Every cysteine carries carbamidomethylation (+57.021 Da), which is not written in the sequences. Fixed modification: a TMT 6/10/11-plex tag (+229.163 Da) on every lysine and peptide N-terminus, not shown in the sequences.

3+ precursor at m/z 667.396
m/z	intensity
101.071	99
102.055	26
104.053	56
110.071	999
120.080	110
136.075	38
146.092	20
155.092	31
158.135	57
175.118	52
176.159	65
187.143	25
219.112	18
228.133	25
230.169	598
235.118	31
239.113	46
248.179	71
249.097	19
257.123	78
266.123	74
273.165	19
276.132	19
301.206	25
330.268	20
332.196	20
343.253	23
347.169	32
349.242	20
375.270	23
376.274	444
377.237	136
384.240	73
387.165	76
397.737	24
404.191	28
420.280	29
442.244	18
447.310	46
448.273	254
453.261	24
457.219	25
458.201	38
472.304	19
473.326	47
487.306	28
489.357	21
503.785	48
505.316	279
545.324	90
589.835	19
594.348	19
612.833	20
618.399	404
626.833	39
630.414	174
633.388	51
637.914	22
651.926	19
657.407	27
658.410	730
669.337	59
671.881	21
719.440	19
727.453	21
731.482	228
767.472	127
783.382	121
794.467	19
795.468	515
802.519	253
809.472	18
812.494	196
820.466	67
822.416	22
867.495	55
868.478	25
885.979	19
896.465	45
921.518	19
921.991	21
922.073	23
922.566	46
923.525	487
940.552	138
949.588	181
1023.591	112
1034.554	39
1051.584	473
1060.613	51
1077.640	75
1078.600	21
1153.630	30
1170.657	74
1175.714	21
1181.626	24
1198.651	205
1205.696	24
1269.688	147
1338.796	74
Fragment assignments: 101.071 (immonium Q) | 102.055 (immonium E) | 110.071 (immonium H) | 120.080 (immonium F) | 219.112 (int. FA) | 230.169 (tag ion) | 257.123 (int. QQ) | 266.123 (int. HQ) | 276.132 (int. QF) | 332.196 (int. FAI) | 347.169 (int. QFA) | 349.242 (a1) | 376.274 (y1) | 377.237 (b1) | 404.191 (int. QQF) | 420.280 (a2) | 448.273 (b2) | 453.261 (b6-H2O++) | 487.306 (y2-H2O) | 505.316 (y2) | 545.324 (b3) | 594.348 (y8-H2O++) | 618.399 (y3) | 626.833 (b9-NH3++) | 630.414 (a4) | 658.410 (b4) | 671.881 (y9++) | 731.482 (y4) | 767.472 (a5) | 795.468 (b5) | 802.519 (y5) | 923.525 (b6) | 949.588 (y6) | 1023.591 (a7) | 1034.554 (b7-NH3) | 1051.584 (b7) | 1060.613 (y7-NH3) | 1077.640 (y7) | 1170.657 (a8) | 1181.626 (b8-NH3) | 1198.651 (b8) | 1205.696 (y8) | 1269.688 (b9)
Peptide call: FAPLHQQFAILEK
Est. probability: 0.99
Other candidates: -
Chemical formula: C90[13C]8H152N20[15N]2O22; Calculated mass: 1999.1661 Da; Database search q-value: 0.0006; Protein: Dynein axonemal heavy chain 2 (NEMVEDRAFT_v1g173194, A7SQG6); Protein positions: 912-924

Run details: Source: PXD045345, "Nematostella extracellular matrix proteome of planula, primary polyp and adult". The sample comes from Nematostella vectensis. Sample conditions: material: decellularized mesoglea (extracellular matrix). The peptides result from digestion with trypsin. Measured on Q Exactive.